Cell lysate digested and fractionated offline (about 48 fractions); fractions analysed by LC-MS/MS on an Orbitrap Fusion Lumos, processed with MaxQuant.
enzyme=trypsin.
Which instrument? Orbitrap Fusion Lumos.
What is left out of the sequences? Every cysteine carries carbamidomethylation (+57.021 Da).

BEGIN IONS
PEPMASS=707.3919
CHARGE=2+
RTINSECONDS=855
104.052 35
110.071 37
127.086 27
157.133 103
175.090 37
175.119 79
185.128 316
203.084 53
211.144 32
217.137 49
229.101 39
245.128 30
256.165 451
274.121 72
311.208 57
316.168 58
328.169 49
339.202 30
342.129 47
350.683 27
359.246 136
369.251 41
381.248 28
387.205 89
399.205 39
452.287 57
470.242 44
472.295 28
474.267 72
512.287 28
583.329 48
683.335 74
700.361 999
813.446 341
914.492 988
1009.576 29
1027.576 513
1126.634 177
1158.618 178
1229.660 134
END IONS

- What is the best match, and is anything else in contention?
  LAAMLTLPEDLAR (high, 99%)

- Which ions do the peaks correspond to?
  104.052 is immonium M; 157.133 is a2; 175.090 is int AM-CO; 175.119 is y1; 185.128 is b2; 203.084 is int AM; 211.144 is int LP; 256.165 is b3; 274.121 is int AAM; 316.168 is int AML; 342.129 is int PED; 350.683 is y6++; 387.205 is b4; 474.267 is y4; 583.329 is b6-H2O; 683.335 is y6-NH3; 700.361 is y6; 813.446 is y7; 914.492 is y8; 1027.576 is y9; 1158.618 is y10; 1229.660 is y11